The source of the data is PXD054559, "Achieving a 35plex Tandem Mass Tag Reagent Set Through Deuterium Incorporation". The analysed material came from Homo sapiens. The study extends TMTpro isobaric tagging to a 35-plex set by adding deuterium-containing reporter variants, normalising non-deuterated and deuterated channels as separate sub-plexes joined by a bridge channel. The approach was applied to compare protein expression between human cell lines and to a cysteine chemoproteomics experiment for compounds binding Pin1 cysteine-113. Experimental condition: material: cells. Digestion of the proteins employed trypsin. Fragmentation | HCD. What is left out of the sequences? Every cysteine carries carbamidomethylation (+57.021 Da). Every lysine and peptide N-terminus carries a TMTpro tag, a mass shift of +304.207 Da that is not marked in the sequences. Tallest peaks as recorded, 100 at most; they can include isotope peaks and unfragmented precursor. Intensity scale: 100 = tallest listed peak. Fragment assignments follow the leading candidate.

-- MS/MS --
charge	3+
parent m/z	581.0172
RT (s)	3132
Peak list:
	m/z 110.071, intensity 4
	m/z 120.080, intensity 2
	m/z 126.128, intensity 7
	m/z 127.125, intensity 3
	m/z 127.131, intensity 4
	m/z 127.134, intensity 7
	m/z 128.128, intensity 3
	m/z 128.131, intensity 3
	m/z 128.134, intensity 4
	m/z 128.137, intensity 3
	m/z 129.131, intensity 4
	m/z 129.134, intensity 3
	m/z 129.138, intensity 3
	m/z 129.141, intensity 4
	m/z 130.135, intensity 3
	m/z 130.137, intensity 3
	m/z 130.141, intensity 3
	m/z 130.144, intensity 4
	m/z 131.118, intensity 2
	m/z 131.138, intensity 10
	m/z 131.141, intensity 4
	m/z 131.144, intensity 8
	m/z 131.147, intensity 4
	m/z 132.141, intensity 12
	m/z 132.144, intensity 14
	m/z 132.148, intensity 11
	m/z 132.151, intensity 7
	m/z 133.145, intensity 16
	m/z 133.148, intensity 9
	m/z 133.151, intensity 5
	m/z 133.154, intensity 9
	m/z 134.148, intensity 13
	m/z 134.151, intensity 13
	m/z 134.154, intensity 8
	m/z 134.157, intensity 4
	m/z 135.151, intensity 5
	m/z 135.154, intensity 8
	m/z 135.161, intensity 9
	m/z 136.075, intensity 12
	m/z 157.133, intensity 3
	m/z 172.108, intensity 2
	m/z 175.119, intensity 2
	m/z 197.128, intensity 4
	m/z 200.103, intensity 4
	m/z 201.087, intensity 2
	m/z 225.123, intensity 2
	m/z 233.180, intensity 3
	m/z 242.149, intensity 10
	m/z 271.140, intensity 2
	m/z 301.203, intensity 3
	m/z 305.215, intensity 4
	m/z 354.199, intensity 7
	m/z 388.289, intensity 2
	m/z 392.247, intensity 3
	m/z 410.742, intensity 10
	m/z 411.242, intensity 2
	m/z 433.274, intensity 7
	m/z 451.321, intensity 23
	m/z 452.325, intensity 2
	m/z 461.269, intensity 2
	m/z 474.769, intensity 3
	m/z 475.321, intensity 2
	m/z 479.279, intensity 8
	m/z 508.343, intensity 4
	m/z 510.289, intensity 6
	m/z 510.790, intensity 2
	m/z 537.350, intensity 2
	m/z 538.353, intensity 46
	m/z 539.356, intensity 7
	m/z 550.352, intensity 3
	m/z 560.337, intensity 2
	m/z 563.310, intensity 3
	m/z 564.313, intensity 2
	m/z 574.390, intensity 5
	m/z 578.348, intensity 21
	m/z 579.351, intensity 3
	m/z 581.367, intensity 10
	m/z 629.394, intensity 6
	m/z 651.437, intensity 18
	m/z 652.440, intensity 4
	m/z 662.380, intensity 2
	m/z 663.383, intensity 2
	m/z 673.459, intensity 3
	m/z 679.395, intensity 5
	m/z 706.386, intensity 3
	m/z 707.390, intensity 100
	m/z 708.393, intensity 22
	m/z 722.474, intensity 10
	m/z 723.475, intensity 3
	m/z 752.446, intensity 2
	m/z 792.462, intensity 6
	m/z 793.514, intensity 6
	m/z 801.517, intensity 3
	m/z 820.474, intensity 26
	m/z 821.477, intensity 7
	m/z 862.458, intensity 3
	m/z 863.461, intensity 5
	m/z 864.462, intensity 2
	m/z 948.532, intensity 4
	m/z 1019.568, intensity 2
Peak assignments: 707.390 is b4, 538.353 is y2, 820.474 is b5, 451.321 is y1, 708.393 is b4 M+1, 578.348 is b3, 651.437 is y3, 133.145 is reporter ion, 132.144 is reporter ion, 134.148 is reporter ion, 134.151 is reporter ion, 132.141 is reporter ion, 132.148 is reporter ion, 131.138 is reporter ion, 722.474 is y4, 242.149 is internal-IQ, 135.161 is reporter ion, 133.154 is reporter ion, 133.148 is reporter ion, 131.144 is reporter ion, 134.154 is reporter ion, 479.279 is b2, 135.154 is reporter ion, 132.151 is reporter ion, 127.134 is reporter ion, 539.356 is y2 M+1, 821.477 is b5 M+1, 126.128 is reporter ion, 793.514 is y5, 133.151 is reporter ion, 135.151 is reporter ion, 679.395 is a4, 948.532 is b6, 200.103 is internal-QA, 305.215 is tag ion, 128.134 is reporter ion, 131.147 is reporter ion, 127.131 is reporter ion, 130.144 is reporter ion, 134.157 is reporter ion, 129.141 is reporter ion, 652.440 is y3 M+1, 129.131 is reporter ion, 131.141 is reporter ion, 130.135 is reporter ion, 130.137 is reporter ion, 128.131 is reporter ion, 579.351 is b3 M+1, 129.134 is reporter ion, 130.141 is reporter ion, 128.128 is reporter ion, 128.137 is reporter ion, 129.138 is reporter ion, 127.125 is reporter ion, 723.475 is y4 M+1, 392.247 is b1, 550.352 is a3, 172.108 is internal-QA-CO, 560.337 is b3-H2O, 271.140 is internal-QAA, 461.269 is b2-H2O, 452.325 is y1 M+1, 1019.568 is b7
Rank 1: SSVEIQAALSK - confident
Modifications: only the fixed ones | Elemental formula: C64[13C]14H135N15[15N]4O24 | Calculated monoisotopic mass: 1740.0278 Da | Error: +1.1 ppm | Bonds covered: 10 of 10 | Species: Homo sapiens | Stretches of unproven order: none